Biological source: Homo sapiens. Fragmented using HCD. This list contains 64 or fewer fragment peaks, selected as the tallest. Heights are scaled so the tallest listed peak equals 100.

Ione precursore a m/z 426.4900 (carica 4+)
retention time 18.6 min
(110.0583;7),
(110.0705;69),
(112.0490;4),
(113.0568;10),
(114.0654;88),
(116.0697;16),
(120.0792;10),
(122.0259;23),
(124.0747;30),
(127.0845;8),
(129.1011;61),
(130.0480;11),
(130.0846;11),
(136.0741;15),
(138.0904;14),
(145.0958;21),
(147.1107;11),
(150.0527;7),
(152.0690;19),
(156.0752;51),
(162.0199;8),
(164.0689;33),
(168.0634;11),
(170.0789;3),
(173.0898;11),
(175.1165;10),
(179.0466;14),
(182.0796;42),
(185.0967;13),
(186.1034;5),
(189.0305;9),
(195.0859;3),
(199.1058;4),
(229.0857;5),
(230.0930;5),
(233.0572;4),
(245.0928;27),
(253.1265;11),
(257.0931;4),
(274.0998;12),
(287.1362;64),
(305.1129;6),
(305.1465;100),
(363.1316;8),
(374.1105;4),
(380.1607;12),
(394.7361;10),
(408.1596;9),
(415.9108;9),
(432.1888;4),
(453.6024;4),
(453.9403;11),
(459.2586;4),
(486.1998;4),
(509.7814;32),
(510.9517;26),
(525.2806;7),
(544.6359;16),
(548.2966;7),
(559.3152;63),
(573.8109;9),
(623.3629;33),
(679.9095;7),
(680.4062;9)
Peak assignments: y9^2 = 559.32, y10^2 = 623.36, y8^2 = 509.78, y13^3 = 510.95, a2 = 145.10, y14^3 = 544.64, int(TGD) = 274.10, b2 = 173.09, y1 = 175.12, y6^2 = 394.74, y10^3 = 415.91, y11^2 13C = 680.41, y11^2 = 679.91, y11^3 = 453.60, y7^2 = 459.26
Possible sequences:
- ATGDIKVTESEIKRR (prob. 99%)
Mods: none
From protein: V-set domain-containing T-cell activation inhibitor 1 (VTCN1, Q7Z7D3)
Protein positions: 234-248
Protein's organism: Homo sapiens
Neutral mass: 1701.931 Da
Order not shown by the fragments: G3-D4, S10-R14